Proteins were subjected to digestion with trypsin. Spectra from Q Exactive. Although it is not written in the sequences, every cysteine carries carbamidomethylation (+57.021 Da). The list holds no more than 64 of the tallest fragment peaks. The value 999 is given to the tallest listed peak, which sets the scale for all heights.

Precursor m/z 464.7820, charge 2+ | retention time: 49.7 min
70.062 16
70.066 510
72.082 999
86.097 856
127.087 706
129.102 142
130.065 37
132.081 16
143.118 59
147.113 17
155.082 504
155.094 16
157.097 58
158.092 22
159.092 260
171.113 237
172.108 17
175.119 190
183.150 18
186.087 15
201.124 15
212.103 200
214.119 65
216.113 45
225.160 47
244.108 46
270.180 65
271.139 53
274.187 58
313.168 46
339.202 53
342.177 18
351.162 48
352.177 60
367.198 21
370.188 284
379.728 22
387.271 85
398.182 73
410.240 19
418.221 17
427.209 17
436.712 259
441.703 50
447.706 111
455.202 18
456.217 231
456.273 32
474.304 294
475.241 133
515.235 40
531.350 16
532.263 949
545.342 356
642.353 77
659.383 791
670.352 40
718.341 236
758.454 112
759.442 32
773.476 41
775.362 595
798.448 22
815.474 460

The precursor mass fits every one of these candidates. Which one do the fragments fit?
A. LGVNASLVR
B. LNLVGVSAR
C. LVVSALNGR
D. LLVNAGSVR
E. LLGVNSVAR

A, LGVNASLVR.

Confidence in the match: secure, 99%
Labelled peaks: 175.119 y1 | 274.187 y2 | 387.271 y3 | 474.304 y4 | 545.342 y5 | 659.383 y6 | 758.454 y7 | 379.728 y7(2+) | 815.474 y8 | 171.113 b2 | 270.180 b3 | 158.092 y1-NH3 | 642.353 y6-NH3 | 798.448 y8-NH3 | 367.198 b4-NH3 | 143.118 a2 | 456.273 precursor-NH3(2+) | 129.102 int(GV-CO) | 157.097 int(GV) | 186.087 int(NA) | 201.124 int(SL) | 214.119 int(VN) | 271.139 int(GVN) | 342.177 int(GVNA) | 72.082 immonium V | 86.097 immonium L/I
Apparently also in the isolation window: GPGWGGGWR, charge 2, m/z 465.22; its peaks: 155.082 b2 | 212.103 b3 | 398.182 b4 | 418.221 y3 | 455.202 b5 | 475.241 y4 | 532.263 y5 | 718.341 y6 | 775.362 y7